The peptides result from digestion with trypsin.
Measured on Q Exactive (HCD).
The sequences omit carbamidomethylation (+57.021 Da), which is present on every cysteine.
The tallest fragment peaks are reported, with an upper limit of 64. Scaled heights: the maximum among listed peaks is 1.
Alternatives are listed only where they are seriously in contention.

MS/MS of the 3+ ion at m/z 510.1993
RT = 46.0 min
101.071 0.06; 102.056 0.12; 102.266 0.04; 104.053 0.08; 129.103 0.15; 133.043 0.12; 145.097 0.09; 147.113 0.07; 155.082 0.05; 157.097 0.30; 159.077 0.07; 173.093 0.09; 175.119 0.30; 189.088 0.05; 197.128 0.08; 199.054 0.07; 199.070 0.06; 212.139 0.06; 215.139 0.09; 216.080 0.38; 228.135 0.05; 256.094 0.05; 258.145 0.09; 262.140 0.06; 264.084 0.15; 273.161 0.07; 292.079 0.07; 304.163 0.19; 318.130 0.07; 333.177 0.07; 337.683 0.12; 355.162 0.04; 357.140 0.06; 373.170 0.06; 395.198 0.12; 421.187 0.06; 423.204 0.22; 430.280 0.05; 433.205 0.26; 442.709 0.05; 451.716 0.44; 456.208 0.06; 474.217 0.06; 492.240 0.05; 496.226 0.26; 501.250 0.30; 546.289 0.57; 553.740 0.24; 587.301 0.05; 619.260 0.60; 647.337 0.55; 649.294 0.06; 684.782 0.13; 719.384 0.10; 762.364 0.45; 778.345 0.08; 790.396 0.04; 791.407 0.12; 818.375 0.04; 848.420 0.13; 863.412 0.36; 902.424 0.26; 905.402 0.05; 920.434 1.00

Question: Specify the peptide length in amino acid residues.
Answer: 12 residues long.

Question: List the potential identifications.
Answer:
1. CMMDSDDEVRDR (almost certain)

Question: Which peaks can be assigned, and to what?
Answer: 175.119 y1, 273.161 y4^2+, 337.683 y5^2+, 395.198 y6^2+, 496.226 y8^2+, 553.740 y9^2+, 619.260 y10^2+, 684.782 y11^2+, 292.079 b2, 133.043 a1, 264.084 a2, 102.056 imm E, 104.053 imm M

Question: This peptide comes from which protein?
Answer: Coatomer subunit gamma-2 (copg2, Q9PUE4, Danio rerio), residues 516 to 527; the same sequence is also encoded elsewhere (other genes: 1).

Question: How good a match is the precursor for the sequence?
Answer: The calculated m/z equals 510.1990; accordingly, the error equals +0.6 ppm.